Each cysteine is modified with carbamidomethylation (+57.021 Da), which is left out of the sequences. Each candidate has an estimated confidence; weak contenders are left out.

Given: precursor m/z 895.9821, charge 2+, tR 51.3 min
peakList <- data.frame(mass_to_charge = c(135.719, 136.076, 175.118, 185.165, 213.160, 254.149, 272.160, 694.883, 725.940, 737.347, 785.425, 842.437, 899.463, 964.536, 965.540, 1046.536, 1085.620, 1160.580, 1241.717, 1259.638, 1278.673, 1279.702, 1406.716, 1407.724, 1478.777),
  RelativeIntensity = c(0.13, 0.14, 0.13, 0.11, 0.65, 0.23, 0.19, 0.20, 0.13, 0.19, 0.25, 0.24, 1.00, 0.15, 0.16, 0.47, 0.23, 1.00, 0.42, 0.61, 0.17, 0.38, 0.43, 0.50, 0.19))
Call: IGTLFVNFGGPGASGLQR 99%
Theoretical neutral mass: 1789.9475 Da | Precursor error: +1.2 ppm | Bond coverage: 9 of 17 | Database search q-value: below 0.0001 | From protein: Hydrolase (RAM_38310, A0A9R0P4M9) | Organism: Amycolatopsis mediterranei | Measured neutral mass: 1789.950 Da | Order not fixed by the main ion series: I1-T3, P11-Q17
Explained peaks: 175.12 is y1; 785.43 is y8; 842.44 is y9; 899.46 is y10; 1046.54 is y11; 1160.58 is y12; 1259.64 is y13; 1406.72 is y14; 272.16 is b3; 254.15 is b3-H2O; 1407.72 is y14 M+1

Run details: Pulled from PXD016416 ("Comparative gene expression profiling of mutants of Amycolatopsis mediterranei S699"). Sample organism: Amycolatopsis mediterranei S699. Digested with trypsin. Measured on Q Exactive.